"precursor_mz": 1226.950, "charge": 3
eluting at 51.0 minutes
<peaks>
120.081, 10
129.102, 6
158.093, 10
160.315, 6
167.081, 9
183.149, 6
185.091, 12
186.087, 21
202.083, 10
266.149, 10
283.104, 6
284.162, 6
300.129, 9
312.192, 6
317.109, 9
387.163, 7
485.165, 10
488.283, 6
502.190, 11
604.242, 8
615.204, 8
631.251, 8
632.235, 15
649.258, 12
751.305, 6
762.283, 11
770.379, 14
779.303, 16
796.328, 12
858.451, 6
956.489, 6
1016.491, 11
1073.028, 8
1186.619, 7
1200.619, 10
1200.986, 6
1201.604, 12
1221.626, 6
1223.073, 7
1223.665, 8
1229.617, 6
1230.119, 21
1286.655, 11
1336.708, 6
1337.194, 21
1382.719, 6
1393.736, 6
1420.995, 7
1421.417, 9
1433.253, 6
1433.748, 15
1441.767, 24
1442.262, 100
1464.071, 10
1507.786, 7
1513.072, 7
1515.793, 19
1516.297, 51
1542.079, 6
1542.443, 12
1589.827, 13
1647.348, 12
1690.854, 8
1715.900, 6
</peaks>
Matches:
- NANSDFFPITISNILSN(+0.98)DGTRLSPFGGPGAEQVNK: tentative, 55%
Fragment annotation: 488.283 is y4+; 956.489 is y10+; 1200.619 is y12+; 1016.491 is y20++; 1073.028 is y21++; 1186.619 is y23++; 1230.119 is y24++; 1286.655 is y25++; 1337.194 is y26++; 1393.736 is y27++; 1442.262 is y28++; 1515.793 is y29++; 186.087 is b2+; 300.129 is b3+; 387.163 is b4+; 502.190 is b5+; 649.258 is b6+; 796.328 is b7+; 129.102 is y1-H2O+; 1382.719 is y14-H2O+; 1433.253 is y28-H2O++; 1433.748 is y28-NH3++; 283.104 is b3-NH3+; 485.165 is b5-NH3+; 631.251 is b6-H2O+; 632.235 is b6-NH3+; 779.303 is b7-NH3+; 158.093 is a2+; 167.081 is int SP-H2O; 185.091 is int SP; 202.083 is int NS; 312.192 is int PIT; 317.109 is int NSD; 120.081 is imm. F; 1516.297 is y29++ 13C

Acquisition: The sample was prepared from Akkermansia muciniphila ATCC BAA-835. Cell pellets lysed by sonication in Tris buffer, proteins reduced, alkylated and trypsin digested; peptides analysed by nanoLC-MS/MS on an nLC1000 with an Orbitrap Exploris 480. The sample: strain: MucT (ATCC BAA-835); material: cells; medium: basal medium; treatment: vehicle control; time: 12 h. Protein digestion was performed with trypsin. Measured on Orbitrap Exploris 480 (HCD).